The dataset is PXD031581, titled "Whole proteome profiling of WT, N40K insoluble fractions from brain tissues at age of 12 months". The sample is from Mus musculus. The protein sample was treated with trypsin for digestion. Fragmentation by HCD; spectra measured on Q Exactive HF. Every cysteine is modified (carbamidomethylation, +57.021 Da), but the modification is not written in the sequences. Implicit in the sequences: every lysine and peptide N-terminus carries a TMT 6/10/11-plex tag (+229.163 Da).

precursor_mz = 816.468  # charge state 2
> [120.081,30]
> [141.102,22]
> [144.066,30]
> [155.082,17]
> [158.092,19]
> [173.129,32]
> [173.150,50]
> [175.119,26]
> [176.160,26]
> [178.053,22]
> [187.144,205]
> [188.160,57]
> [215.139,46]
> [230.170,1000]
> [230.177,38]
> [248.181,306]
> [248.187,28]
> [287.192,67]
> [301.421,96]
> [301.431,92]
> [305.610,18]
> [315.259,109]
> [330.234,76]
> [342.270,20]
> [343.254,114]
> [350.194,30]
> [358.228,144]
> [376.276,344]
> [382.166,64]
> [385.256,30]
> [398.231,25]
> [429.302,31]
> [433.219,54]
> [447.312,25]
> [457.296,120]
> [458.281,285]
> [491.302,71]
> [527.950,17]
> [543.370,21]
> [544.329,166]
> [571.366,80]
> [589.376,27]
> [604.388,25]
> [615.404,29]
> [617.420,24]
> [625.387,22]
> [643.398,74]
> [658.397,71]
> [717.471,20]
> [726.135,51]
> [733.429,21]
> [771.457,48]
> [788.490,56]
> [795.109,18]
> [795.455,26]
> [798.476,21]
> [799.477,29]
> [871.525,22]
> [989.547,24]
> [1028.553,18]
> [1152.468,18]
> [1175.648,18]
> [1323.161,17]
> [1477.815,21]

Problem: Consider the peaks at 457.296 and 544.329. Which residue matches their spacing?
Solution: Between the peaks lies a gap of 87.033, matching serine (S), for which the residue mass is 87.032.

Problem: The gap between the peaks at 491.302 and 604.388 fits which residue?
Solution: The match is leucine or isoleucine (L/I): gap 113.086, residue mass 113.084.

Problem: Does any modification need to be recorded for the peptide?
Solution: Nope.

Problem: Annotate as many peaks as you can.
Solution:
| m/z | ion |
|---|---|
| 376.28 | y1 |
| 491.30 | y2 |
| 604.39 | y3 |
| 733.43 | y4 |
| 989.55 | y6 |
| 1175.65 | y8 |
| 287.19 | b1 |
| 358.23 | b2 |
| 457.30 | b3 |
| 544.33 | b4 |
| 643.40 | b5 |
| 771.46 | b6 |
| 1028.55 | b8 |
| 625.39 | b5-H2O |
| 330.23 | a2 |
| 429.30 | a3 |
| 615.40 | a5 |
| 230.17 | intact tag |

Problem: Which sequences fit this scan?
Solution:
  GAVSVQQELDK (90%)

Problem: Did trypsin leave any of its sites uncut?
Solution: No missed sites.

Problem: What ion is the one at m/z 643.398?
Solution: At m/z 643.398 the ion is b5, which denotes the first 5 residues (GAVSV), charge 1+.

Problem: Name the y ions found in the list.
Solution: y1, y2, y3, y4, y6 and y8.

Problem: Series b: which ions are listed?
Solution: b1, b2, b3, b4, b5, b6 and b8.